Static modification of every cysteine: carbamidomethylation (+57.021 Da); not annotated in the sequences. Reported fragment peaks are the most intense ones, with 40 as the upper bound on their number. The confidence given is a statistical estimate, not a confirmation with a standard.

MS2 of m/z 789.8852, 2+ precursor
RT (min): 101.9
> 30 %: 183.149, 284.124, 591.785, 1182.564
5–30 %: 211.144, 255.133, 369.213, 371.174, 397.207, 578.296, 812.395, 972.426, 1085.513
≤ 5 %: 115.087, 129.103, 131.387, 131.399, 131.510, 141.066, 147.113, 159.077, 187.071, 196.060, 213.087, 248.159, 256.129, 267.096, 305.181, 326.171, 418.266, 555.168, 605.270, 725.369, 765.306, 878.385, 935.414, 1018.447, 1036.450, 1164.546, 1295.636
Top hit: ADPIPICSFCLGTK (confidence 99%)
PTMs: only the fixed ones
Calculated mass: 1577.7582 Da
Precursor error: -1.5 ppm
Protein match: Histone acetyltransferase KAT6B (Kat6b, Q8BRB7)
Location: 211-224
Taxon: Mus musculus
Precursor neutral mass: 1577.756 Da
Peak identities: [(1182.56, "y10"), (183.15, "PI-CO internal"), (284.12, "b3"), (591.79, "y10 2+"), (211.14, "PI internal"), (972.43, "y8"), (369.21, "a4"), (397.21, "b4"), (812.40, "y7"), (371.17, "PIC internal"), (578.30, "y5"), (1085.51, "y9"), (256.13, "a3"), (305.18, "y3"), (187.07, "b2"), (326.17, "DPI internal"), (725.37, "y6"), (765.31, "PICSFC internal"), (1164.55, "y10-H2O"), (418.27, "y4"), (147.11, "y1"), (213.09, "DP internal"), (605.27, "PICSF internal"), (1295.64, "y11"), (159.08, "a2"), (248.16, "y2"), (129.10, "y1-H2O"), (555.17, "CSFC internal")]

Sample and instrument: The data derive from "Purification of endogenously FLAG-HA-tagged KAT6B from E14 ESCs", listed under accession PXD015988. Sample from Mus musculus. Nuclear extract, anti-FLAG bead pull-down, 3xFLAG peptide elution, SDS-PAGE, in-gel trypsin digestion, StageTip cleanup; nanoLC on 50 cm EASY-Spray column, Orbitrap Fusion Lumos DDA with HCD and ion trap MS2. The sample: strain: E14 embryonic stem cells; material: nuclear extract; genotype: endogenous N-terminal FLAG-HA-tagged Kat6b; treatment: FLAG affinity purification, bait KAT6B; extract: anti-FLAG pull-down eluate, in-gel trypsin digest. Protease used: trypsin. Acquisition details: instrument Orbitrap Fusion Lumos, fragmentation HCD.